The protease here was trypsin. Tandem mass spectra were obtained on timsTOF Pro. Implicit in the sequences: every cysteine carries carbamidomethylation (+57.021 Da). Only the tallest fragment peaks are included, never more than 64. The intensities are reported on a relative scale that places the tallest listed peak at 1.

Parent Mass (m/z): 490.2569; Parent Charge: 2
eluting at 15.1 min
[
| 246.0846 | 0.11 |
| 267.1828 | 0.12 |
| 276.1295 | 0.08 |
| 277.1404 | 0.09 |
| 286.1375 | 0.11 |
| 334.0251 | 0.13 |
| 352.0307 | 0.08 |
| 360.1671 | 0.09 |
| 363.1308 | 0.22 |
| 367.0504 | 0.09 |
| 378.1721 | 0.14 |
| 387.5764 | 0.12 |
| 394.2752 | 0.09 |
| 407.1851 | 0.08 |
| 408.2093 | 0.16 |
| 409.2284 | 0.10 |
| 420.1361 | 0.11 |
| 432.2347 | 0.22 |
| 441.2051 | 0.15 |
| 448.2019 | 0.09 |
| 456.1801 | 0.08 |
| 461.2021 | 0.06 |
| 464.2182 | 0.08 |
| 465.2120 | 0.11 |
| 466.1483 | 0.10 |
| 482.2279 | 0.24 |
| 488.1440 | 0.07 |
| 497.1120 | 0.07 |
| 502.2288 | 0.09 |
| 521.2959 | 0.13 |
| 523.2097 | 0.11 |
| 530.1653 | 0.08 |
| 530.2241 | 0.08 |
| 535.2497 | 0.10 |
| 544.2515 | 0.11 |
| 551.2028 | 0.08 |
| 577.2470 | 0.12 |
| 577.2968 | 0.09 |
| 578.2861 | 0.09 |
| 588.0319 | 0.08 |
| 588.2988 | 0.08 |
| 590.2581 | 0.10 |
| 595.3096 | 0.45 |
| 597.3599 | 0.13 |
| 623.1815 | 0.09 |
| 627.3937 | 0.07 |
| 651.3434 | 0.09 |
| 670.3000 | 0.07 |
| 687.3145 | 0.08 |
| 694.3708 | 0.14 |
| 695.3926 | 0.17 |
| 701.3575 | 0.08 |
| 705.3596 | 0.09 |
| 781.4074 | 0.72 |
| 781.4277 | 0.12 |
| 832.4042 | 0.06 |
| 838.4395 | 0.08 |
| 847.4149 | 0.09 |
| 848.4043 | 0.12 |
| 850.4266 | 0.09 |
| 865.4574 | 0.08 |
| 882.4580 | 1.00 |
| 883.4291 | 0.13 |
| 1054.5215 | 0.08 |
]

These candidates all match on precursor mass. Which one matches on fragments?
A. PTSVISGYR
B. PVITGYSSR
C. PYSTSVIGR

A, PTSVISGYR. The matched b and y ions number 5 for A, 1 for B and 1 for C.

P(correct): 99%
Assigned peaks:
b3+: 286.1375
y3-NH3+: 378.1721
y4-H2O+: 464.2182
y4-NH3+: 465.2120
y4+: 482.2279
y5-H2O+: 577.2968
y5-NH3+: 578.2861
y5+: 595.3096
y6+: 694.3708
y7+: 781.4277
y8-NH3+: 865.4574
y8+: 882.4580